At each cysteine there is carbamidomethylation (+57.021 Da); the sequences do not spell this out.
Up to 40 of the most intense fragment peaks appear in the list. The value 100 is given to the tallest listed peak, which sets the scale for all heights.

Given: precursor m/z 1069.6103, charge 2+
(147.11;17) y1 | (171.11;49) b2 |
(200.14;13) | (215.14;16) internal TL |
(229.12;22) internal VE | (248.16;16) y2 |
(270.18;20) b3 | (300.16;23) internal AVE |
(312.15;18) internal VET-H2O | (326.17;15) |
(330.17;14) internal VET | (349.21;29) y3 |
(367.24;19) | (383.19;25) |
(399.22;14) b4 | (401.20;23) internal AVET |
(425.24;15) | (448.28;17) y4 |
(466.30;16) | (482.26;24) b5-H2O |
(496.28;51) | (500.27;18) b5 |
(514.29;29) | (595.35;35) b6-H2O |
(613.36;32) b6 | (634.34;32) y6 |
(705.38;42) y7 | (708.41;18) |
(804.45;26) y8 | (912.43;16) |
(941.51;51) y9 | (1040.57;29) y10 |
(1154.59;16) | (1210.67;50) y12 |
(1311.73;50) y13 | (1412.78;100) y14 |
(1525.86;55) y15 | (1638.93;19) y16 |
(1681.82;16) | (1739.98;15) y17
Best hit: VAVETLITTGLVHVAGEVTTK
Posterior probability: 0.99
Calculated mass: 2137.1994 Da | Share of listed intensity explained: 77% | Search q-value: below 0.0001 | Residues whose order the peaks leave open: V1-A2, G10-L11, G16-E17

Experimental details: The sample under study is from Streptomyces peucetius subsp. caesius. The sample was digested using trypsin. For these measurements the instrument was Q Exactive HF and fragmentation was done by HCD.